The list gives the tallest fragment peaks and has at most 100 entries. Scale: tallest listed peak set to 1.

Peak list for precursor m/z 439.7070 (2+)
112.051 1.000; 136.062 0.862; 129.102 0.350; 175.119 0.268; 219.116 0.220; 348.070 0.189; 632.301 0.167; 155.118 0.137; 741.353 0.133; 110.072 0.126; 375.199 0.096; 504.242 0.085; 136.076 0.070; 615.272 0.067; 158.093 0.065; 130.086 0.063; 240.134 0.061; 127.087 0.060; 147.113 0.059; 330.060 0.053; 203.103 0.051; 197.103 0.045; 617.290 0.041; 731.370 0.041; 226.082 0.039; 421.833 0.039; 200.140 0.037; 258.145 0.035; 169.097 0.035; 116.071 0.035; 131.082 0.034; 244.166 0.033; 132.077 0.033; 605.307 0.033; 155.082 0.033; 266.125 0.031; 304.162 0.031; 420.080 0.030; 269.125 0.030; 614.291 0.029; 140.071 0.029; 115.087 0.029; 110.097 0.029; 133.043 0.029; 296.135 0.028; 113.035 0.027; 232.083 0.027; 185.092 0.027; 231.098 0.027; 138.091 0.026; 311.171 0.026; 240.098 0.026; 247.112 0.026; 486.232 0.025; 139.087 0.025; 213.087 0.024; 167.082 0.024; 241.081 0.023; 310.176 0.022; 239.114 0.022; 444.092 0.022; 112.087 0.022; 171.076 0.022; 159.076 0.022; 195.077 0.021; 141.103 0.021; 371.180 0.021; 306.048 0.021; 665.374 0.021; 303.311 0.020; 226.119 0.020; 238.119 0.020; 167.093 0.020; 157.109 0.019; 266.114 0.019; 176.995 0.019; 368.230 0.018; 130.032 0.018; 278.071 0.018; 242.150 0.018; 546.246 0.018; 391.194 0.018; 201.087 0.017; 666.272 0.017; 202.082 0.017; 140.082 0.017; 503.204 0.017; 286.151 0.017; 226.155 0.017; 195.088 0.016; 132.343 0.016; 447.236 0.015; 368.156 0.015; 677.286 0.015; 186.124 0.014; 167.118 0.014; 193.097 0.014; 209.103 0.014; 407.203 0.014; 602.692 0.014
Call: M[+15.9949]VQEAER
Confidence in the match: secure, 99%
Mods: oxidation on M1
Explained intensity: 20%
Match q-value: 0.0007
Order not fixed by the main ion series: none
Annotation:
112.087,immonium R-NH3
157.109,y1-H2O
158.093,y1-NH3
175.119,y1
219.116,a2
247.112,b2
286.151,y2-H2O
304.162,y2
311.171,b3-CH4SO
375.199,y3
486.232,y4-H2O
504.242,y4
614.291,y5-H2O
615.272,y5-NH3
632.301,y5
731.370,y6

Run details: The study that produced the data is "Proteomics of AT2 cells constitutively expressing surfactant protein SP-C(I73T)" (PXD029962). Source organism: Mus musculus. Experimental condition: strain: C57BL/6J; material: isolated lung alveolar type 2 cells; genotype: wild type (WT/CreERT). The protease used was trypsin. The spectra come from Q Exactive HF, and fragmentation was by HCD.